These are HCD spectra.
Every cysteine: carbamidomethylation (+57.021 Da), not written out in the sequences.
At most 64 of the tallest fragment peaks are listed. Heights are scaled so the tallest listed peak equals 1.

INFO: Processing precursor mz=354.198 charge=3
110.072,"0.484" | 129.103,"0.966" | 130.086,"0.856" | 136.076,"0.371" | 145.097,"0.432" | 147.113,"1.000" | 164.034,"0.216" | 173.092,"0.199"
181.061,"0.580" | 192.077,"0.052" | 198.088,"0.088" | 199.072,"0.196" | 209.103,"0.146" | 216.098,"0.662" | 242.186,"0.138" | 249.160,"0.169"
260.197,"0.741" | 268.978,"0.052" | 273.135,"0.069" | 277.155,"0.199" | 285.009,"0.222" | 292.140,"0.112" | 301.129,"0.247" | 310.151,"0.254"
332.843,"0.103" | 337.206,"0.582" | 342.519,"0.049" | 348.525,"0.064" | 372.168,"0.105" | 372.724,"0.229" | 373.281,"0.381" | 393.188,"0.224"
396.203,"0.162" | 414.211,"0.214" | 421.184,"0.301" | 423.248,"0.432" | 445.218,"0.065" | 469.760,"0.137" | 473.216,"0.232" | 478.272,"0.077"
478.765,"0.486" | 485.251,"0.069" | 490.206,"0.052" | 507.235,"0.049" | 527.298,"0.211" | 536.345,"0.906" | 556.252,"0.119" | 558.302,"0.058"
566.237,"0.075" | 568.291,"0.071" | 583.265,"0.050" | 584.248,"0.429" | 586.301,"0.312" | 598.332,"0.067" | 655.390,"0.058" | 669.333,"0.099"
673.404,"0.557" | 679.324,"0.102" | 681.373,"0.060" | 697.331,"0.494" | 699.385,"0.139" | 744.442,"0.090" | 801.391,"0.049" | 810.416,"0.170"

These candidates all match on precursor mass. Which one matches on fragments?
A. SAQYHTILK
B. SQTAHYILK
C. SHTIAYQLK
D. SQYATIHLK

SQTAHYILK, option B. Matched b and y ions: 4 for A, 11 for B, 3 for C and 5 for D.

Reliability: high, 99%
Peak assignments: 110.072 imm H, 129.103 y1-18, 130.086 y1-17, 136.076 imm Y, 145.097 TA-28 internal, 147.113 y1, 173.092 TA internal, 198.088 b2-18, 199.072 b2-17, 209.103 AH internal, 216.098 b2, 242.186 y2-18, 249.160 YI-28 internal, 260.197 y2, 273.135 HY-28 internal, 277.155 YI internal, 292.140 TAH-18 internal, 301.129 HY internal, 310.151 TAH internal, 337.206 y5^2+, 348.525 prec-17^3+, 372.168 AHY internal, 372.724 y6^2+, 373.281 y3, 414.211 HYI internal, 423.248 y7^2+, 473.216 TAHY internal, 478.272 y8-18^2+, 478.765 y8-17^2+, 485.251 AHYI internal, 507.235 b5-18, 527.298 HYIL internal, 536.345 y4, 673.404 y5, 744.442 y6, 801.391 b7